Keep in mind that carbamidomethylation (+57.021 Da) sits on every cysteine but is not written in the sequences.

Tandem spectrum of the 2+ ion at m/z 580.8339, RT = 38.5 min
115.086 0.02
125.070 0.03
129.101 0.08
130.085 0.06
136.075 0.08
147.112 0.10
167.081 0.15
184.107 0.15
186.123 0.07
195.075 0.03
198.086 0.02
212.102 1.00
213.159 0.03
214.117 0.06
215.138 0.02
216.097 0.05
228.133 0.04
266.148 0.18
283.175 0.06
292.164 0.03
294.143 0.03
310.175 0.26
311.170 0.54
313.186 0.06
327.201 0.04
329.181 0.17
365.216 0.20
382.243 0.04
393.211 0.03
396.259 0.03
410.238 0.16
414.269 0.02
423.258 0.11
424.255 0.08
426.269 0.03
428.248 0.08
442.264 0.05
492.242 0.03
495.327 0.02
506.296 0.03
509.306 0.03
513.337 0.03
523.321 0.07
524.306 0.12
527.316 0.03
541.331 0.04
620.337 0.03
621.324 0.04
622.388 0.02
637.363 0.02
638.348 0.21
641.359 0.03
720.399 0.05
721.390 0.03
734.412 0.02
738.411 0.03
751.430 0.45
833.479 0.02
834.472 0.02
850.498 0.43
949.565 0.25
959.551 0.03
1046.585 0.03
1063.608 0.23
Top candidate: PNVVLNTLYK
Assignment confidence: high, 99%
Competing matches: none
Modifications: none
Precursor mass error: -5.9 ppm
Matched intensity: 86%
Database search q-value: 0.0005
Species: Flavobacterium johnsoniae
Matched peaks:
115.086 0.02 [?]
125.070 0.03 [?]
129.101 0.08 [y1-H2O]
130.085 0.06 [y1-NH3]
136.075 0.08 [imm Y]
147.112 0.10 [y1]
167.081 0.15 [?]
184.107 0.15 [a2]
186.123 0.07 [int(NV-CO)]
195.075 0.03 [b2-NH3]
198.086 0.02 [int(NT-H2O)]
212.102 1.00 [b2]
213.159 0.03 [int(VL)]
214.117 0.06 [int(NV)]
215.138 0.02 [int(TL)]
216.097 0.05 [int(NT)]
228.133 0.04 [int(LN)]
266.148 0.18 [?]
283.175 0.06 [a3]
292.164 0.03 [y2-H2O]
294.143 0.03 [b3-NH3]
310.175 0.26 [y2]
311.170 0.54 [b3]
313.186 0.06 [int(NVV)]
327.201 0.04 [int(VLN)]
329.181 0.17 [int(LNT)]
365.216 0.20 [?]
382.243 0.04 [a4]
393.211 0.03 [b4-NH3]
396.259 0.03 [?]
410.238 0.16 [b4]
414.269 0.02 [?]
423.258 0.11 [y3]
424.255 0.08 [?]
426.269 0.03 [int(NVVL)]
428.248 0.08 [int(VLNT)]
442.264 0.05 [int(LNTL)]
492.242 0.03 [int(NTLY)]
495.327 0.02 [a5]
506.296 0.03 [b5-NH3]
509.306 0.03 [?]
513.337 0.03 [?]
523.321 0.07 [b5]
524.306 0.12 [y4]
527.316 0.03 [?]
541.331 0.04 [?]
620.337 0.03 [b6-NH3]
621.324 0.04 [y5-NH3]
622.388 0.02 [?]
637.363 0.02 [b6]
638.348 0.21 [y5]
641.359 0.03 [?]
720.399 0.05 [b7-H2O]
721.390 0.03 [b7-NH3]
734.412 0.02 [y6-NH3]
738.411 0.03 [b7]
751.430 0.45 [y6]
833.479 0.02 [b8-H2O]
834.472 0.02 [b8-NH3]
850.498 0.43 [y7]
949.565 0.25 [y8]
959.551 0.03 [?]
1046.585 0.03 [y9-NH3]
1063.608 0.23 [y9]

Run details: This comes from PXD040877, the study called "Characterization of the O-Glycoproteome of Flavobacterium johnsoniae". Derived from Flavobacterium johnsoniae UW101. The sample: strain: UW101; material: soluble fraction; extract: SDS-PAGE gel bands, trypsin digest. Protein cleavage by trypsin. Spectrometer: Orbitrap Fusion Lumos.